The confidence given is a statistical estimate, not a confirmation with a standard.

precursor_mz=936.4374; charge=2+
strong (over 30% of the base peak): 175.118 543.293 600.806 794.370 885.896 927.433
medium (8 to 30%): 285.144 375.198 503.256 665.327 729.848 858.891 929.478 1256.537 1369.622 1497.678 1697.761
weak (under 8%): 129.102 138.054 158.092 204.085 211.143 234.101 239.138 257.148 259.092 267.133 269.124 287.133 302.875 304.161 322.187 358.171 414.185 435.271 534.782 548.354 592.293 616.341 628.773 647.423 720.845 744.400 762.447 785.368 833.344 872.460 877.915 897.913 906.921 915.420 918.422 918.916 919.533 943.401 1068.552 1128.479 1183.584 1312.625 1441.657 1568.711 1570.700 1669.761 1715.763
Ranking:
#1 (ac)-LEEEEDRGQQLQAER (likely)
Neutral mass: 1870.860 Da
Ion assignments: 543.293: y9++ | 927.433: parent-H2O++ | 175.118: y1 | 794.370: y13++ | 600.806: y10++ | 729.848: y12++ | 665.327: y11++ | 1697.761: b14 | 929.478: y8 | 858.891: y14++ | 285.144: b2 | 503.256: y4 | 1497.678: b12 | 375.198: y3 | 1369.622: b11 | 1256.537: b10 | 358.171: y3-NH3 | 943.401: b7 | 744.400: y6 | 257.148: a2 | 267.133: b2-H2O | 1183.584: y10-NH3 | 534.782: y9-NH3++ | 414.185: b3 | 616.341: y5 | 785.368: y13-H2O++ | 1312.625: y11-NH3 | 1128.479: b9 | 158.092: y1-NH3 | 1570.700: y13-NH3 | 1441.657: y12-NH3 | 1669.761: a14 | 304.161: y2 | 872.460: y7 | 1568.711: b13 | 287.133: y2-NH3 | 720.845: y12-H2O++ | 628.773: b10++ | 1068.552: y9-NH3 | 259.092: internal EE | 592.293: y10-NH3++

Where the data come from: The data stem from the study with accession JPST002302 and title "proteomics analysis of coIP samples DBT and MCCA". Source organism: Mus musculus. Sample details: genotype: wild type; treatment: anti-MCCA antibody pull-down. enzyme=trypsin. Acquired on Q Exactive with HCD.